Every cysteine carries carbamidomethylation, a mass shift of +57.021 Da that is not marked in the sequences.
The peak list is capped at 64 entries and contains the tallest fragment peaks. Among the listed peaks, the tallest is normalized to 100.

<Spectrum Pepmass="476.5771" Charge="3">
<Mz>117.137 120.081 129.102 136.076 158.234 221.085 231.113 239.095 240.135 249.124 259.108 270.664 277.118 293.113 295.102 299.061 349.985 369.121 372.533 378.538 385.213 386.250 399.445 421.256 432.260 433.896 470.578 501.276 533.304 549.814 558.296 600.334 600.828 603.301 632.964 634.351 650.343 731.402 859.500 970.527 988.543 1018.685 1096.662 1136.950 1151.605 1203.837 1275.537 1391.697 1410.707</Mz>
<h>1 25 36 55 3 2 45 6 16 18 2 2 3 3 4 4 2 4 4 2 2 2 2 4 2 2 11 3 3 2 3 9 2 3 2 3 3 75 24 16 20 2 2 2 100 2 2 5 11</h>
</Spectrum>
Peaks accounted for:
ion	m/z
y3 +ERK	432.260
y4 +T	533.304
y5 +T	634.351
y6 +P	731.402
y7 +K	859.500
y8 +E	988.543
y9 +Y	1151.605
b2 +EF	277.118
y1-H2O	129.102
y8-H2O	970.527
b2-H2O	259.108
a2	249.124
p-H2O+++	470.578
int YE	293.113
immonium F	120.081
immonium Y	136.076
Sequences that fit:
1. EFYEKPTTERK (confidence 99%)
Elemental formula: C64H98N16O21; Error: +0.2 ppm; Backbone bonds with an ion: 7 of 10; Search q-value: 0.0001; Source protein: Small ribosomal subunit protein bS21 (rpsU, P68681)

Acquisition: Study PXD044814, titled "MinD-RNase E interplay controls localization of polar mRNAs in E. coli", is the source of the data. The sample was prepared from Escherichia coli. Conditions of this sample: strain: chi1488 (minicell-producing); material: minicells (cell poles); extract: anti-GFP pull-down of MS2-GFP-bound RNA, on-bead tryptic digest. Proteolysis was carried out with trypsin. The instrument in this experiment was Q Exactive Plus. The peak lists were processed by MaxQuant, which moves fragments of known charge to their 1+ m/z.